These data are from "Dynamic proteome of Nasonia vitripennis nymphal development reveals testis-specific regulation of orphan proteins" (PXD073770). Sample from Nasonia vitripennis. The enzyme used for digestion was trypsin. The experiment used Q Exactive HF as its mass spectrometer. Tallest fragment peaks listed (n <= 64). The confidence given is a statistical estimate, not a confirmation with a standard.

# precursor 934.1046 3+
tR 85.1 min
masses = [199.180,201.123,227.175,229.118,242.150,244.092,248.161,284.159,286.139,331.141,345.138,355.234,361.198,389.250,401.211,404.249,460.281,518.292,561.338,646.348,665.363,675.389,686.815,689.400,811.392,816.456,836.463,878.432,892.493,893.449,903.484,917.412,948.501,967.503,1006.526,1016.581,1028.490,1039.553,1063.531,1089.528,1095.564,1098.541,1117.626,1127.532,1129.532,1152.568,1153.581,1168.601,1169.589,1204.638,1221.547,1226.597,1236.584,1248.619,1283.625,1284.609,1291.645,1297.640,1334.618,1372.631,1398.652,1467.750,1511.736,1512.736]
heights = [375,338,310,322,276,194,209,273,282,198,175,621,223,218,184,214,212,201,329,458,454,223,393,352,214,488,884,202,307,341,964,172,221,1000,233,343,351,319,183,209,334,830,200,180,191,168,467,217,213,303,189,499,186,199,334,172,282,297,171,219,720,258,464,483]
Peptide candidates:
1. VEQDAEDKITQDMAQMMFQTATLR (confidence 99%)
Mods: none
Chemical formula: C116H190N32O42S3
Mass error: +1.5 ppm
Bond coverage: 13 of 23
Source protein: Heat shock protein 83 (100114164, A0A7M7G1R4)
Residues: 702-725
Protein's organism: Nasonia vitripennis
Stretches of unproven order: V1-E2, Q3-I9, Q11-D12, T22-R24
Peak identities: y3 389.250, y4 460.281, y5 561.338, y6 689.400, y7 836.463, y8 967.503, y9 1098.541, y10 1226.597, y11 1297.640, b2 229.118, b9 1028.490, b10 1129.532, b12 1372.631, b12++ 686.815, b16++ 917.412, a2 201.123, internal MAQ 331.141, internal TQD 345.138
Likely interfering peptide: STLVNSLFLTDLYPER/2 at m/z 934.50, with y3 401.211, y8 1006.526, y9 1153.581, y12 1467.750